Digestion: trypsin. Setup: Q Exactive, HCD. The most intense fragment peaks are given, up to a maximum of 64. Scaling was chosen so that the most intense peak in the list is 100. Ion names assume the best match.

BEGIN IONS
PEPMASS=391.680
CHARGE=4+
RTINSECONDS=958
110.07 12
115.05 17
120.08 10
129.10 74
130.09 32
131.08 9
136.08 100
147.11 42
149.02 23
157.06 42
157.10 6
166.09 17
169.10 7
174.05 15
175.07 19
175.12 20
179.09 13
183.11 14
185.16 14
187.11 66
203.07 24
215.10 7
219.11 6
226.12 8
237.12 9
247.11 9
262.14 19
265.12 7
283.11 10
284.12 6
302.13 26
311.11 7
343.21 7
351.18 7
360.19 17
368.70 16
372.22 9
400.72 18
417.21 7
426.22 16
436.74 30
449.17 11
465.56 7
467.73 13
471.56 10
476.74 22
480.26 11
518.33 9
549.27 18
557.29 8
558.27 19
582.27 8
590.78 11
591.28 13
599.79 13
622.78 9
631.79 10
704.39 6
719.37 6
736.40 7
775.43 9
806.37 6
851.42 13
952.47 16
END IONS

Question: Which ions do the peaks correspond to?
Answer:
  129.10 y1-H2O
  130.09 y1-NH3
  136.08 imm Y
  147.11 y1
  175.07 a2
  187.11 y3-NH3²⁺
  203.07 b2
  215.10 internal DV
  237.12 internal YT-CO
  247.11 internal VM[Oxidation]
  262.14 y2
  265.12 internal YT
  283.11 internal M[Oxidation]Y-CO
  284.12 b3-H2O
  302.13 b3
  311.11 internal M[Oxidation]Y
  360.19 y5-NH3²⁺
  368.70 y5²⁺
  372.22 y3-H2O
  417.21 y6-H2O²⁺
  426.22 y6²⁺
  449.17 b4
  467.73 y7-H2O²⁺
  476.74 y7²⁺
  518.33 y4
  549.27 y8-H2O²⁺
  558.27 y8²⁺
  599.79 y9-CH4SO²⁺
  622.78 y9-H2O²⁺
  631.79 y9²⁺
  719.37 y5-NH3
  736.40 y5
  851.42 y6
  952.47 y7

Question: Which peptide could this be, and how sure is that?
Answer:
- SDVM[Oxidation]YTDW[Dioxidation]KKDK	0.90

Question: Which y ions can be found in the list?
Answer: y1, y2, y4, y5, y6, y7, y8 and y9.

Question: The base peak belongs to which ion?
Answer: m/z 136.08 represents imm Y, namely the immonium ion of tyrosine.

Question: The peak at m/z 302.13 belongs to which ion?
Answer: The ion at m/z 302.13 is b3, corresponding to the first 3 residues (SDV), charge 1+.